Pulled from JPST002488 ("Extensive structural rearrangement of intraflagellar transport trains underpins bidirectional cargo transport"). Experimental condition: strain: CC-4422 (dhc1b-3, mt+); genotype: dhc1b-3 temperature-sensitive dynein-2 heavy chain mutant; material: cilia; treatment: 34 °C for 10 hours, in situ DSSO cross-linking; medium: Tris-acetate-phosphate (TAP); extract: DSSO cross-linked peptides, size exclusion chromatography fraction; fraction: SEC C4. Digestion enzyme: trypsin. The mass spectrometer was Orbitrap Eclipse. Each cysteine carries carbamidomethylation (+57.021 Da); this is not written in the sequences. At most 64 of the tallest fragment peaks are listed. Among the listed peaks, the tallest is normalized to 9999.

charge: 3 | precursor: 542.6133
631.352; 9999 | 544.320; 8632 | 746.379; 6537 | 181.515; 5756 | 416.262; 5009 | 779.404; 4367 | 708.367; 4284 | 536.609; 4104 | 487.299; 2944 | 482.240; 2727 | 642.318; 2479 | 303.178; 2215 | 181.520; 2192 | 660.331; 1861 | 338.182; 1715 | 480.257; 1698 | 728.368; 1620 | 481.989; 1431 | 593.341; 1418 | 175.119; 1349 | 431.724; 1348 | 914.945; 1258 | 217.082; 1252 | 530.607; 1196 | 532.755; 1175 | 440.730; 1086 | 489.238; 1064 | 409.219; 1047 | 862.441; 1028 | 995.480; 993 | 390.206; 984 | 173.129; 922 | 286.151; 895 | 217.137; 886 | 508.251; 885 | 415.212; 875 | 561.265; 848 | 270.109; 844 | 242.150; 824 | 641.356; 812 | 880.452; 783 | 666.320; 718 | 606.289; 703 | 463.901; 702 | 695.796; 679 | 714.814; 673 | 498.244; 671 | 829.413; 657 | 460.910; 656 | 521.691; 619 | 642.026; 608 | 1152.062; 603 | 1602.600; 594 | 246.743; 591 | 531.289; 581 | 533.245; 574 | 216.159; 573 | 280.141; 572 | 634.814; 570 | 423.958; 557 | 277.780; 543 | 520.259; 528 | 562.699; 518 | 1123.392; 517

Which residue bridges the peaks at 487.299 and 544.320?
A difference of 57.021 is observed; it matches glycine (G), residue mass 57.021.

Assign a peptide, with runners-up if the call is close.
SIHAALDATDSGALQR
Assignment confidence: 0.99

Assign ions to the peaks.
a2: 173.129
y1: 175.119
internal-TD: 217.082
internal-LQ: 242.150
internal-HAA: 280.141
y2-17: 286.151
y2: 303.178
b3: 338.182
b8(2+): 390.206
b4: 409.219
y8-18(2+): 415.212
y3: 416.262
b9-18(2+): 431.724
b9(2+): 440.730
b5: 480.257
y4: 487.299
b10-18(2+): 489.238
b10(2+): 498.244
b11-18(2+): 532.755
p-18(3+): 536.609
y5: 544.320
b12-18(2+): 561.265
b6: 593.341
y6: 631.352
b7: 708.367
y7-18: 728.368
y7: 746.379
b8: 779.404
y8-18: 829.413
b9-18: 862.441
b9: 880.452
b10: 995.480